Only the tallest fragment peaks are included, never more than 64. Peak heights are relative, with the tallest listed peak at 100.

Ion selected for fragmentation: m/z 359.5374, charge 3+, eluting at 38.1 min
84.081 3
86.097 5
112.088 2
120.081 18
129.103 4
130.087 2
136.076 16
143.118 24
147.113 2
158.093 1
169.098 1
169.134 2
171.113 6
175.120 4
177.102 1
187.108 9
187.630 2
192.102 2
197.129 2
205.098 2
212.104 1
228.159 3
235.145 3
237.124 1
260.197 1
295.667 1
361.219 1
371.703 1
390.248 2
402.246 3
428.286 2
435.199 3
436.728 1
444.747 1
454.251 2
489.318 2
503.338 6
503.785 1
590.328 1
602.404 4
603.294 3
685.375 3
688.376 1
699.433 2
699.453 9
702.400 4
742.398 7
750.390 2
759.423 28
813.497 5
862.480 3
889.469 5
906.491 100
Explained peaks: 175.120 [y1], 402.246 [y4], 702.400 [y7], 759.423 [y8], 906.491 [y9], 171.113 [b2], 158.093 [y1-NH3], 685.375 [y7-NH3], 742.398 [y8-NH3], 371.703 [y8-NH3^2], 889.469 [y9-NH3], 444.747 [y9-H2O^2], 143.118 [a2], 177.102 [int. FG-CO], 205.098 [int. FG], 86.097 [imm(L/I)], 112.088 [imm(R-NH3)], 120.081 [imm(F)]
Call: AVFGGSRGIGR
Certainty: 99%
Modifications: none; Monoisotopic mass: 1075.5887 Da; Mass error: +1.6 ppm; Backbone bonds with an ion: 5 of 10; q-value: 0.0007; Organism: Homo sapiens

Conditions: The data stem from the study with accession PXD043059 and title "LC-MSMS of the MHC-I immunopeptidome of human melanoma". The sample comes from Homo sapiens. Conditions of this sample: extract: MHC class I immunoprecipitated peptides. Note that the peptides were measured with no protease digestion. Source instrument: orbitrap.